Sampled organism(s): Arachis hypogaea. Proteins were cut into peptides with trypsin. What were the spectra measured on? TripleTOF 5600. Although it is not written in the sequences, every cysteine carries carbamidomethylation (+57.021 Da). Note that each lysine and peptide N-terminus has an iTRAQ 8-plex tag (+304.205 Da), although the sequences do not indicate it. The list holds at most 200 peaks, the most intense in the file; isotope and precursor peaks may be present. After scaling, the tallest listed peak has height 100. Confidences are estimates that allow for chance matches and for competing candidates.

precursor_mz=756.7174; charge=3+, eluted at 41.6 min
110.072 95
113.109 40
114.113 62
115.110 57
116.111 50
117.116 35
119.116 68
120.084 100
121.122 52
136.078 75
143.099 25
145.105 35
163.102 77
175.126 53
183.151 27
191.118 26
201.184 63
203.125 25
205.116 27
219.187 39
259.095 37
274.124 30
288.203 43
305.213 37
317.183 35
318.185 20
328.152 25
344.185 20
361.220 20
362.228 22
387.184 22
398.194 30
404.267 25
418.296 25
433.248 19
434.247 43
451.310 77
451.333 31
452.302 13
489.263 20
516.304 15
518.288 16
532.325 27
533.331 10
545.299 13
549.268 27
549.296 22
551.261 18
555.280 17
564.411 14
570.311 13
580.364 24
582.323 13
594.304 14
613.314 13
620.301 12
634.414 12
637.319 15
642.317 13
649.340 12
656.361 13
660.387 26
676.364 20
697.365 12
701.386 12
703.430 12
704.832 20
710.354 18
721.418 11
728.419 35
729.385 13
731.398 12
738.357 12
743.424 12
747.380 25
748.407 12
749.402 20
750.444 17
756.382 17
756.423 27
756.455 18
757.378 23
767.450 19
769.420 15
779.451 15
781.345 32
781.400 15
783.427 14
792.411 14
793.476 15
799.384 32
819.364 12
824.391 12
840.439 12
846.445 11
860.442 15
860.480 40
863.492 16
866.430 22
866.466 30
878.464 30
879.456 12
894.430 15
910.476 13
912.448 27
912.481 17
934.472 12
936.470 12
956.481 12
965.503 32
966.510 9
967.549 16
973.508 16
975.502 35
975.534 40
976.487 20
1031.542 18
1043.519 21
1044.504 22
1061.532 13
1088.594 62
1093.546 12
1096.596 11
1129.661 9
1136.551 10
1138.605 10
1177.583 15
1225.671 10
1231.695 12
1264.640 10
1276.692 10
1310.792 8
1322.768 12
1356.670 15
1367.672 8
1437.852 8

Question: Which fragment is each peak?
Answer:
110.072 → imm. H
113.109 → tag reporter
114.113 → tag reporter
115.110 → tag reporter
116.111 → tag reporter
117.116 → tag reporter
119.116 → tag reporter
121.122 → tag reporter
136.078 → imm. Y
305.213 → intact tag
361.220 → y(3)
387.184 → int DLAS
434.247 → b(1)
676.364 → y(6)
704.832 → b(9) 2+
729.385 → y(7)-H2O
799.384 → b(4)
860.442 → y(15) 2+
860.480 → y(8)
912.448 → b(5)
975.502 → y(9)
1043.519 → b(6)
1088.594 → y(10)
1225.671 → y(11)
1356.670 → y(12)

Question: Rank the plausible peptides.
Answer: EN(deam)YSIMHLDLASLDSVR (confidence 95%)

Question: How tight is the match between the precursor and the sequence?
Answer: Calc. m/z 756.7210, error -4.7 ppm.

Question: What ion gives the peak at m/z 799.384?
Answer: m/z 799.384 is identified as b(4), representing the first 4 residues (ENYS), charge 1+.

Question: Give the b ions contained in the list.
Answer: b1, b4, b5, b6 and b9.

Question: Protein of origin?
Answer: NADPH-protochlorophyllide oxidoreductase (Ahy_A03g014818, A0A445DYV9), residues 136 to 152 (not unique: other genes encoding it, 1).